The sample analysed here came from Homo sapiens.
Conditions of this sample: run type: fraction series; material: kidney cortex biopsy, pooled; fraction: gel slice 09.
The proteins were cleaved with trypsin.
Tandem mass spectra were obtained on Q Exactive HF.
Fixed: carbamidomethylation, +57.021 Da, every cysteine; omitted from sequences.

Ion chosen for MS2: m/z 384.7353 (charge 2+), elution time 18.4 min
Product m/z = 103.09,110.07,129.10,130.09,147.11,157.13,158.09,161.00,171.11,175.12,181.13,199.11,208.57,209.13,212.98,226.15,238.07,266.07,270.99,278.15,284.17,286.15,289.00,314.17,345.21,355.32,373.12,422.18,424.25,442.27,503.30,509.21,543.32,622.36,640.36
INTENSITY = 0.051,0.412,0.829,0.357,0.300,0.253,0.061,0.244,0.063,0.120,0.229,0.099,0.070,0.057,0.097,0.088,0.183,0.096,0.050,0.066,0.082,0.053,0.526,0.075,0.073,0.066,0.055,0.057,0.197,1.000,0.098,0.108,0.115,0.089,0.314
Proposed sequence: KPTPPTK
Estimated probability: 99%
Mods: none
Precursor error: +2.5 ppm
Cleavages seen: 5 of 6
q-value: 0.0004
From protein: CD2-associated protein (CD2AP, Q9Y5K6)
Protein positions: 391-397
Organism: Homo sapiens
Assignments: y1-H2O (129.10), y1-NH3 (130.09), y1 (147.11), int. PT-CO (171.11), int. PT (199.11), b2-NH3 (209.13), b2 (226.15), y3 (345.21), b4 (424.25), y4 (442.27), b5-H2O (503.30), y5 (543.32), b6 (622.36), y6 (640.36)